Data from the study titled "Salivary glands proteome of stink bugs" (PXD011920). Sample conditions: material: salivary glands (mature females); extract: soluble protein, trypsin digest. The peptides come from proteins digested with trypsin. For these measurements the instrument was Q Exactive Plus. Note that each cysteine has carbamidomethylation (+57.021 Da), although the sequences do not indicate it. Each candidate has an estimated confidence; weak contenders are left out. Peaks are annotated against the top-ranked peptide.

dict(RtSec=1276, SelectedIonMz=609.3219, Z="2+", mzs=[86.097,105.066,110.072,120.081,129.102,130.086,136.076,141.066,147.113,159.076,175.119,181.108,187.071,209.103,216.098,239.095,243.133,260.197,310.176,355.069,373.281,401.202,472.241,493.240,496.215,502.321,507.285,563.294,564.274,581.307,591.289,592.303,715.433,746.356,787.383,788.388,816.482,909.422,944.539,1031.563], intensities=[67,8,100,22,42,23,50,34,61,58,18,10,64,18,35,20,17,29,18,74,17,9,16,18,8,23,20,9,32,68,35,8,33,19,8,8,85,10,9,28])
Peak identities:
- 147.113: y(1)+
- 260.197: y(2)+
- 373.281: y(3)+
- 502.321: y(4)+
- 715.433: y(6)+
- 816.482: y(7)+
- 944.539: y(8)+
- 1031.563: y(9)+
- 187.071: b(2)+
- 129.102: y(1)-H2O+
- 130.086: y(1)-NH3+
- 507.285: y(9)-H2O++
- 159.076: a(2)+
- 216.098: int. SQ
- 243.133: int. EI
- 86.097: Imm-L/I
Candidate peptides:
1. GESQTNVEIIK, near certain
Modified residues: none | Theoretical neutral mass: 1216.6299 Da | Mass error: -0.6 ppm | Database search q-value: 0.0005 | Neutral mass: 1216.629 Da | Stretches of unproven order: G1-E2, N6-V7